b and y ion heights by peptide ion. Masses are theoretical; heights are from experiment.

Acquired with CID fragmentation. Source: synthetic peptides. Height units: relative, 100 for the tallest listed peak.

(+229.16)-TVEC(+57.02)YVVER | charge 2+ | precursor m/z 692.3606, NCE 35
251.65 2 y4 2+
304.16 6 y2
331.22 31 b1
403.23 8 y3
413.20 1 y6 2+
430.29 22 b2
477.72 2 y7 2+
502.30 10 y4
559.33 55 b3
665.36 17 y5
719.36 43 b4
825.39 71 y6
882.42 86 b5
954.43 52 y7
981.49 100 b6
1053.50 62 y8
1080.56 58 b7
1209.60 81 b8

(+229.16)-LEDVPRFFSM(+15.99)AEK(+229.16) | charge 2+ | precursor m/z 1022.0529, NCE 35
343.25 4 b1
376.28 21 y1
472.30 16 b2
505.32 5 y2
576.36 8 y3
587.32 97 b3
630.83 1 y8 2+
660.86 3 b9 2+
679.36 9 y9 2+
686.39 23 b4
723.39 3 y4
728.89 100 y10 2+
734.38 4 b10 2+
783.45 8 b5
786.41 25 y11 2+
810.42 5 y5
834.42 11 b12 2+
939.55 7 b6
957.49 8 y6
1086.61 3 b7
1104.56 3 y7
1233.68 7 b8
1320.71 4 b9
1357.71 11 y9
1456.78 35 y10
1467.75 1 b10
1538.79 3 b11
1571.81 3 y11
1667.83 13 b12

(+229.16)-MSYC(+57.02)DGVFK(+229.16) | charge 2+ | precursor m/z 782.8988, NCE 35
361.21 10 b1
376.28 18 y1
448.24 8 b2
523.34 24 y2
611.31 8 b3
622.41 3 y3
679.43 100 y4
771.34 6 b4
794.46 6 y5
886.36 92 b5
943.39 6 b6
954.49 10 y6
1042.45 14 b7
1117.55 8 y7
1189.52 12 b8
1204.59 17 y8

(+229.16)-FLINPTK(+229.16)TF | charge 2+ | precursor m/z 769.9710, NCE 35
377.24 58 b1
490.32 98 b2
603.41 72 b3
624.39 12 y3
636.91 72 b7 2+
687.43 53 b8 2+
717.45 81 b4
725.44 9 y4
814.50 2 b5
822.49 100 y5
915.55 5 b6
936.54 85 y6
1049.62 44 y7
1162.70 31 y8

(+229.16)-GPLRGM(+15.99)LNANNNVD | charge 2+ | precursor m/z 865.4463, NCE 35
287.19 2 b1
497.33 4 b3
542.81 4 b8 2+
578.33 2 b9 2+
635.35 12 b10 2+
646.28 4 y6
653.43 10 b4
692.37 23 b11 2+
710.45 4 b5
749.39 100 b12 2+
760.32 4 y7
798.93 92 b13 2+
857.49 2 b6
970.57 8 b7
1020.44 6 y9
1077.46 2 y10
1084.61 8 b8
1155.65 8 b9
1269.69 6 b10
1383.74 2 b11
1443.70 2 y13

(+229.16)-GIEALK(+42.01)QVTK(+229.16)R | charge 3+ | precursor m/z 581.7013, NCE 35
175.12 11 y1
266.69 4 y2 2+
287.19 15 b1
317.22 5 y3 2+
366.75 7 y4 2+
400.28 17 b2
430.78 12 y5 2+
442.28 18 b6 2+
506.31 2 b7 2+
515.83 24 y6 2+
529.32 51 b3
532.38 6 y2
555.84 5 b8 2+
572.37 15 y7 2+
600.36 44 b4
607.89 92 y8 2+
633.42 16 y3
672.41 58 y9 2+
713.44 60 b5
728.96 38 y10 2+
732.49 16 y4
784.99 100 b10 2+
860.55 14 y5
883.55 30 b6
1011.60 15 b7
1030.66 9 y6
1110.67 6 b8
1143.74 3 y7
1211.72 3 b9
1214.78 3 y8

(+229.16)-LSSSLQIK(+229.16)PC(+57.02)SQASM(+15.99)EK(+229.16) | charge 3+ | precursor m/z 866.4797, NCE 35
376.28 1 y1
658.42 10 b8 2+
820.43 2 y10 2+
845.49 100 b6
894.51 1 b12 2+
958.58 1 b7
973.54 1 b14 2+
1111.58 1 b16 2+
1128.09 2 y16 2+
1282.60 2 y9

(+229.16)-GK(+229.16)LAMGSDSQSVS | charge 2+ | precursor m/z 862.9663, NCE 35
508.82 3 b6 2+
552.34 4 b7 2+
609.85 100 b8 2+
644.45 6 b2
653.37 10 b9 2+
709.30 1 y7
717.39 59 b10 2+
757.53 8 b3
760.91 97 b11 2+
766.32 1 y8
810.45 72 b12 2+
828.57 10 b4
897.36 1 y9
959.61 8 b5
1016.63 2 b6
1103.66 2 b7
1218.69 7 b8
1305.72 3 b9
1433.78 2 b10

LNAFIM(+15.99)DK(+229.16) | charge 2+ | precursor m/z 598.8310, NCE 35
228.13 12 b2
299.17 18 b3
376.28 40 y1
446.24 23 b4
449.75 17 y5 2+
485.27 44 y6 2+
491.30 39 y2
542.29 24 y7 2+
559.32 22 b5
638.34 100 y3
706.36 8 b6
751.42 66 y4
821.39 9 b7
898.49 27 y5
969.53 15 y6

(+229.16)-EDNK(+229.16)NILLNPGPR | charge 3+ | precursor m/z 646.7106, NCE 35
272.17 1 y2
359.21 5 b1
426.25 14 y4
473.27 7 b4 2+
474.24 50 b2
530.30 25 b5 2+
540.29 6 y5
586.84 44 b6 2+
588.28 8 b3
653.37 7 y6
675.92 5 y10 2+
699.92 25 b8 2+
732.95 100 y11 2+
756.94 60 b9 2+
766.46 15 y7
790.46 13 y12 2+
805.47 2 b10 2+
833.98 11 b11 2+
879.54 4 y8
882.51 10 b12 2+
993.58 4 y9